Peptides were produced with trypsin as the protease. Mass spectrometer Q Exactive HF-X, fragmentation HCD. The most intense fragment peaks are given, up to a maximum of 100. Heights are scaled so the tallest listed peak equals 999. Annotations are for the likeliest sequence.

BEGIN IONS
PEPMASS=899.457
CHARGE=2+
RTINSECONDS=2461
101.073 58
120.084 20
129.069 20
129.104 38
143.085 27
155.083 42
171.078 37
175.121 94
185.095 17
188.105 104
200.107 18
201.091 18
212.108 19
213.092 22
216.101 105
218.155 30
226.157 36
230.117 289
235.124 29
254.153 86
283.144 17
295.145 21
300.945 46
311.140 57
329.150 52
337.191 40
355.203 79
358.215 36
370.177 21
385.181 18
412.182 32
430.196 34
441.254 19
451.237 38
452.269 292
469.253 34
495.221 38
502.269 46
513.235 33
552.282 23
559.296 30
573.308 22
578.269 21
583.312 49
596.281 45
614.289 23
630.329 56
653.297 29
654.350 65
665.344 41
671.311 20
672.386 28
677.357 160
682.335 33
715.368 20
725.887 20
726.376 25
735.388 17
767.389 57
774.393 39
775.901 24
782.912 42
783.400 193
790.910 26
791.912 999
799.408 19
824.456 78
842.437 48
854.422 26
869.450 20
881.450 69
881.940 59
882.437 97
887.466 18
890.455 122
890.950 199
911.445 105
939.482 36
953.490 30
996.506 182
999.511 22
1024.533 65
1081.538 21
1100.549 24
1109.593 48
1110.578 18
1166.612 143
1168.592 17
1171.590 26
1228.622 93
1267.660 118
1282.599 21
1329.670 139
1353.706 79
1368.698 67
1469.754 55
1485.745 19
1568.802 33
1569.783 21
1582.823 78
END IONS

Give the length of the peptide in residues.
Peptide length = 18 residues.

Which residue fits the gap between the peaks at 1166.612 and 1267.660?
The separation is 101.048, consistent with threonine (T) at residue mass 101.048.

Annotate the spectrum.
y2 +AK = 218.155, y4 +PH = 452.269, y5 +M = 583.312, y6 +A = 654.350, y8 +GI = 824.456, y9 +D = 939.482, y10 +G = 996.506, y11 +L = 1109.593, y12 +G = 1166.612, y13 +T = 1267.660, y14 +T = 1368.698, y15 +T = 1469.754, y15(2+) = 735.388, y16(2+) +Q = 799.408, b2 +EA = 201.091, b3 +Q = 329.150, b4 +T = 430.196, y1-18 = 129.104, y15-18(2+) = 726.376, y16-17(2+) = 790.910, b3-18 = 311.140, b4-18 = 412.182, b5-18 = 513.235, b6-18 = 614.289, b7-18 = 671.311, precursor-18(2+) = 890.455, precursor-17(2+) = 890.950, immonium Q = 101.073

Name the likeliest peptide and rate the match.
EAQTTTGLGDGIAMPHAK
Estimated confidence: very high, 99%